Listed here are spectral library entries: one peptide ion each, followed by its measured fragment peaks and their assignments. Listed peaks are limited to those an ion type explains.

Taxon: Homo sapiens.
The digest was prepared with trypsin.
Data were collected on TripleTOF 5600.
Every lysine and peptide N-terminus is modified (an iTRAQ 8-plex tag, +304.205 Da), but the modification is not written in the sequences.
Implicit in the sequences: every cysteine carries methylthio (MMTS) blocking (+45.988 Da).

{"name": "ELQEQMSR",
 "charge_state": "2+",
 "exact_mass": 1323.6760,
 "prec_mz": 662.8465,
 "peaks": {"158.090": [27, "y1-17"], "175.119": [44, "y1"], "406.258": [20, "a1"], "434.252": [110, "b1"], "521.253": [20, "y4"], "547.341": [41, "b2"], "653.851": [14, "p-18^2+"], "761.331": [17, "y6-17"], "778.353": [27, "y6"], "891.439": [103, "y7"], "932.496": [14, "b5"], "1324.690": [999, "p"]}}
Probability: 0.95

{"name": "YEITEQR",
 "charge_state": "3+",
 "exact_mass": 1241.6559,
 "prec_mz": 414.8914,
 "peaks": {"102.055": [186, "imm(E)"], "136.077": [797, "imm(Y)"], "175.121": [358, "y1"], "286.151": [242, "y2-17"], "303.178": [732, "y2"], "432.223": [314, "y3"], "440.282": [170, "a1"], "468.270": [771, "b1"], "533.269": [999, "y4"], "569.327": [85, "a2"], "597.317": [685, "b2"], "646.346": [267, "y5"], "775.396": [158, "y6"]}}
Probability: 0.99

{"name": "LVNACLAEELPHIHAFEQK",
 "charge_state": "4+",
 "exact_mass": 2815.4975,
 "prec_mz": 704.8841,
 "peaks": {"110.072": [476, "imm(H)"], "418.297": [797, "b1"], "451.322": [638, "y1"], "517.364": [478, "b2"], "631.409": [999, "b3"], "702.443": [952, "b4"], "851.440": [878, "b5"], "855.501": [169, "y4"], "891.487": [146, "y12^2+"], "926.515": [318, "y5"], "964.517": [194, "b6"], "983.535": [146, "y14^2+"], "1035.553": [110, "b7"], "1063.595": [293, "y6"], "1176.667": [97, "y7"], "1191.585": [73, "y18-17^2+"], "1410.784": [330, "y9"]}}
Probability: 0.99

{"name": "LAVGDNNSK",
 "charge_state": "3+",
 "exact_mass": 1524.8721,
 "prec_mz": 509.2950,
 "peaks": {"305.211": [419, "tag ion"], "390.300": [120, "a1"], "418.295": [999, "b1"], "451.319": [768, "y1"], "461.332": [60, "a2"], "489.335": [889, "b2"], "538.349": [216, "y2"], "560.404": [94, "a3"], "588.392": [167, "b3"], "635.372": [67, "y3-17"], "645.427": [56, "b4"], "760.440": [134, "b5"], "874.501": [107, "b6"], "921.456": [67, "y6-17"]}}
Probability: 0.99

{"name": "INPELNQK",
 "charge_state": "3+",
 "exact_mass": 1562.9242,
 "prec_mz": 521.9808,
 "peaks": {"199.106": [100, "internal-PE-28"], "227.104": [200, "internal-PE"], "305.212": [186, "tag ion"], "390.302": [54, "a1"], "418.296": [291, "b1"], "451.316": [346, "y1"], "504.343": [63, "a2"], "532.332": [999, "b2"], "561.362": [48, "y2-18"], "579.368": [34, "y2"], "676.395": [41, "y3-17"], "693.420": [139, "y3"], "730.439": [36, "a4"], "741.404": [26, "b4-17"], "758.438": [216, "b4"], "789.481": [36, "y4-17"], "806.505": [30, "y4"], "871.529": [30, "b5"]}}
Probability: 0.99